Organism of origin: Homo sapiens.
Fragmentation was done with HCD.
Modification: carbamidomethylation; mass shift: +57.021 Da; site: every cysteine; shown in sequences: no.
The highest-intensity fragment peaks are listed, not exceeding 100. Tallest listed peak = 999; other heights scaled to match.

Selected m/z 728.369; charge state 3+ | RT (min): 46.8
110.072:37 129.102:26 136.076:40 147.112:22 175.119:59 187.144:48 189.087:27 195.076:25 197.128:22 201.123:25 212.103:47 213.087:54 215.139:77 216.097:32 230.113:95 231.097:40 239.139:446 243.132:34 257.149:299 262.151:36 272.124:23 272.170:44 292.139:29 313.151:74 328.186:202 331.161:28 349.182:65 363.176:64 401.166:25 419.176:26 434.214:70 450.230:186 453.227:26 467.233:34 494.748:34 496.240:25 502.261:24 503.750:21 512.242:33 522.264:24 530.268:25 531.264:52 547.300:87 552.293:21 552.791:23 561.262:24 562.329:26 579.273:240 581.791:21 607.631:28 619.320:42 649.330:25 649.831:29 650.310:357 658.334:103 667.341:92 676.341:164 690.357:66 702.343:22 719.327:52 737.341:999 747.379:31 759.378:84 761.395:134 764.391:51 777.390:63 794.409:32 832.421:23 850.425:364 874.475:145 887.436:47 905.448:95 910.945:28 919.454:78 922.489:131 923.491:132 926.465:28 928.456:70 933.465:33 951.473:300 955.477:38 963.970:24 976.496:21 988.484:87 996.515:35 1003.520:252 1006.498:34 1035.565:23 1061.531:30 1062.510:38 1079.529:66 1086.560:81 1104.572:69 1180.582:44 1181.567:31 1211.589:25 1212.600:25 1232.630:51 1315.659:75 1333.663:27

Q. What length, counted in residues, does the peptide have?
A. 21 amino acid residues.

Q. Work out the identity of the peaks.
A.
- Imm-H, 110.072
- y1, 175.119
- int TL-CO, 187.144
- int TS, 189.087
- int TL-H2O, 197.128
- int LS, 201.123
- int TQ-H2O, 212.103
- int ET-H2O, 213.087
- int TL, 215.139
- int TQ, 230.113
- int ET, 231.097
- b2-H2O, 239.139
- int LE, 243.132
- b2, 257.149
- y2, 262.151
- int PGH, 292.139
- int TQT-H2O, 313.151
- b3, 328.186
- int TQT, 331.161
- y3, 349.182
- int APGH, 363.176
- int PGHAA, 434.214
- y4, 450.230
- y9-H2O^2+, 467.233
- b10^2+, 502.261
- y10-H2O^2+, 531.264
- int PGHAAL, 547.300
- b11^2+, 552.791
- y5-H2O, 561.262
- y5, 579.273
- y11-H2O^2+, 581.791
- b6, 619.320
- y6, 650.310
- b13-H2O^2+, 658.334
- b13^2+, 667.341
- b7, 690.357
- y7-H2O, 719.327
- y7, 737.341
- y14^2+, 747.379
- b8, 761.395
- b16-NH3^2+, 794.409
- y8-H2O, 832.421
- y8, 850.425
- b9, 874.475
- y18-H2O^2+, 919.454
- y18^2+, 928.456
- y9-H2O, 933.465
- y9, 951.473
- y19-NH3^2+, 955.477
- y19^2+, 963.970
- b10, 1003.520
- y10-H2O, 1061.531
- y10-NH3, 1062.510
- y10, 1079.529
- b11-H2O, 1086.560
- b11, 1104.572
- y11, 1180.582
- b12, 1232.630
- b13-H2O, 1315.659
- b13, 1333.663

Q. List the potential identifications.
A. {"[+42.0106]-TLAPGHAALETQTLSAETSSR": 0.99}

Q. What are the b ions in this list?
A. b2, b3, b6, b7, b8, b9, b10, b11, b12 and b13.